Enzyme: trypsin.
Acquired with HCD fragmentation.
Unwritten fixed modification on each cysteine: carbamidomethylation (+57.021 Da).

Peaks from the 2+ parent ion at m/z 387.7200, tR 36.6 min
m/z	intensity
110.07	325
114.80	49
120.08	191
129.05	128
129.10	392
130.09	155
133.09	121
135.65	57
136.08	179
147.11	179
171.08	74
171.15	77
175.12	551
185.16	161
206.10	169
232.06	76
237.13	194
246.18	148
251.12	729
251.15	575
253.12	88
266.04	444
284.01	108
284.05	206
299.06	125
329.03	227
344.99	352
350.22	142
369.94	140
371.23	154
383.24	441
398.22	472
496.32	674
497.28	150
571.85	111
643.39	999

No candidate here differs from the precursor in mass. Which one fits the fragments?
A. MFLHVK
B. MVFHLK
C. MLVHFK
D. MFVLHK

Candidate A. b and y ions matched in the spectrum: 5 for A, 2 for B, 2 for C and 3 for D.

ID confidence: 0.99
Ions assigned: 643.39 (y(5)) | 251.12 (a(2)) | 496.32 (y(4)) | 251.15 (internal LH) | 398.22 (internal FLH) | 383.24 (y(3)) | 129.10 (y(1)-H2O) | 110.07 (imm H) | 237.13 (internal HV) | 120.08 (imm F) | 147.11 (y(1)) | 130.09 (y(1)-NH3) | 246.18 (y(2)) | 350.22 (internal LHV)